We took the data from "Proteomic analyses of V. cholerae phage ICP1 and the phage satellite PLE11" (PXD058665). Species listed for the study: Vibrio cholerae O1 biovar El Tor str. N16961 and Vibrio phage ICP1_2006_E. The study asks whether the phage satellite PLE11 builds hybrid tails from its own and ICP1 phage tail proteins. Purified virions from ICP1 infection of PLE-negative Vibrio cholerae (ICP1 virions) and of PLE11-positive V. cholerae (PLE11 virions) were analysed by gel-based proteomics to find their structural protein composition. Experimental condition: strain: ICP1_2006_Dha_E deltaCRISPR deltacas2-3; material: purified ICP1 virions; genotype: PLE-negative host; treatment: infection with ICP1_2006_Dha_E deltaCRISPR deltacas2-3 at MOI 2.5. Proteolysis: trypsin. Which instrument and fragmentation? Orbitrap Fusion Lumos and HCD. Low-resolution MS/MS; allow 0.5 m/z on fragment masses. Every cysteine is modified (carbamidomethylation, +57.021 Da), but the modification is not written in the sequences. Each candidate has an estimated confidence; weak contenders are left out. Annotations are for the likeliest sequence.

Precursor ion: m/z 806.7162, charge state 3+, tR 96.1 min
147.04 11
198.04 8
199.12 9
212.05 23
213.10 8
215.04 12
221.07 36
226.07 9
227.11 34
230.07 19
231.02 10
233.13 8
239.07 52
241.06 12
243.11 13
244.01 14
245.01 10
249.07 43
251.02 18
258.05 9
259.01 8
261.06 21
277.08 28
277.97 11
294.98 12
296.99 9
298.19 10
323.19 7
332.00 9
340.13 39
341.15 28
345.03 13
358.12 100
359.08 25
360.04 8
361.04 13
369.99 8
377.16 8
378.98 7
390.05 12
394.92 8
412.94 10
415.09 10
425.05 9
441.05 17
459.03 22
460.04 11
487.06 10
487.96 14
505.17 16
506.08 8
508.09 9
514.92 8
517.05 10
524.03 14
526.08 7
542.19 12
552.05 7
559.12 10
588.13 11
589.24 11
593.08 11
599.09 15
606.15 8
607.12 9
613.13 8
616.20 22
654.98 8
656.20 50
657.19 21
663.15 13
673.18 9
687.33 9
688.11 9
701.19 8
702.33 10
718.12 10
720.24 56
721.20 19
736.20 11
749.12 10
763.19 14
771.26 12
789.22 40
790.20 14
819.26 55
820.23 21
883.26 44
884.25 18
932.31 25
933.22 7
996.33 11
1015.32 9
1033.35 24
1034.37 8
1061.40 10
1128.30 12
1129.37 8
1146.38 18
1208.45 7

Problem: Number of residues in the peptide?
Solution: 21 residues in total.

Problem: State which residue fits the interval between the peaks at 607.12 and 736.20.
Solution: The difference is 129.08, which corresponds to glutamate (E), residue mass 129.04.

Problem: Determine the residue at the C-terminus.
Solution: Lysine, written K.

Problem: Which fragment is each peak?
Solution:
y1 +K: 147.04
y2 +N: 261.06
y3 +P: 358.12
y4 +M[Oxidation]: 505.17
y5 +T: 606.15
y6 +G: 663.15
y7 +G: 720.24
y8 +Y: 883.26
y9 +I: 996.33
b2 +TF: 249.07
b5 +TQE: 607.12
b6 +E: 736.20
b9 +APE: 1033.35
b10 +L: 1146.38
y2-18: 243.11
y2-17: 244.01
y3-18: 340.13
b7-18: 789.22
b9-18: 1015.32
a2: 221.07
y3 isotope: 359.08
y7 isotope: 721.20
y8 isotope: 884.25
b9 isotope: 1034.37

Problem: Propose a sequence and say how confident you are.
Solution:
#1 TFTQEEAPELFEIYGGTM[Oxidation]PNK: 95%